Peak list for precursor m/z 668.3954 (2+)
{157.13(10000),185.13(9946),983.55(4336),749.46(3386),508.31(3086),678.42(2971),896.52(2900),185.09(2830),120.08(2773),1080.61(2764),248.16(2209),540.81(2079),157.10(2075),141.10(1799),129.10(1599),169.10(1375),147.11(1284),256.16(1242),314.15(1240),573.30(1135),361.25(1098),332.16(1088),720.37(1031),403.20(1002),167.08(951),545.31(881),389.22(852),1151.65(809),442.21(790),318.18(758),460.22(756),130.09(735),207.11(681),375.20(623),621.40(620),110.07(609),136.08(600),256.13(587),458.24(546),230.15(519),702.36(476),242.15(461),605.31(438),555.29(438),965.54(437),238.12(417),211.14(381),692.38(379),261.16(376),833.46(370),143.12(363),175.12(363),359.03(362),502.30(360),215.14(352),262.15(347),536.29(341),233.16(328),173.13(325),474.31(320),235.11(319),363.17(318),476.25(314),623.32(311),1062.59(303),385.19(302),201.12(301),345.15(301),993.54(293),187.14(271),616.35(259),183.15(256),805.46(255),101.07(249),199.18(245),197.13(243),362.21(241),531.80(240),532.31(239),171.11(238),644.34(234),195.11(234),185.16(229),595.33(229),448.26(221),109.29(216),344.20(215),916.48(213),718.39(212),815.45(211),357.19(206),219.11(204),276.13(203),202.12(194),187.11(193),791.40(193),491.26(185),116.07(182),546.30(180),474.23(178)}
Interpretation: AIAPSFAGIFLTK (prob. 0.90)
Precursor error: +12.3 ppm; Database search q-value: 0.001; Specificity: one end was not made by the enzyme; Residues the ladder does not order: A1-I2, F10-L11
Interpreted peaks: 120.08 = immonium F; 129.10 = y1-H2O; 130.09 = y1-NH3; 141.10 = internal AP-CO; 143.12 = internal GI-CO; 147.11 = y1; 157.10 = internal PS-CO; 157.13 = a2; 167.08 = internal PS-H2O; 169.10 = internal AP; 171.11 = internal GI; 185.09 = internal PS; 185.13 = b2; 187.14 = internal LT-CO; 197.13 = internal LT-H2O; 207.11 = internal SF-CO; 215.14 = internal LT; 219.11 = internal FA; 230.15 = y2-H2O; 233.16 = internal IF-CO; 235.11 = internal SF; 238.12 = internal APS-H2O; 242.15 = internal AGI; 248.16 = y2; 256.13 = internal APS; 256.16 = b3; 261.16 = internal IF; 276.13 = internal FAG; 314.15 = internal PSF-H2O; 318.18 = internal GIF; 332.16 = internal PSF; 344.20 = internal FLT-H2O; 362.21 = internal FLT; 363.17 = internal SFAG; 389.22 = internal FAGI; 403.20 = internal APSF; 460.22 = internal PSFAG; 508.31 = y4; 531.80 = y10-H2O²⁺; 540.81 = y10²⁺; 573.30 = internal PSFAGI; 621.40 = y5; 678.42 = y6; 749.46 = y7; 896.52 = y8; 965.54 = y9-H2O; 983.55 = y9; 1062.59 = y10-H2O; 1080.61 = y10; 1151.65 = y11

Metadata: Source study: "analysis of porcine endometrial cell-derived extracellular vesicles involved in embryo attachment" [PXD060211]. In terms of species, the sample is from Sus scrofa domesticus. Proteolysis: trypsin. These spectra were measured on Q Exactive.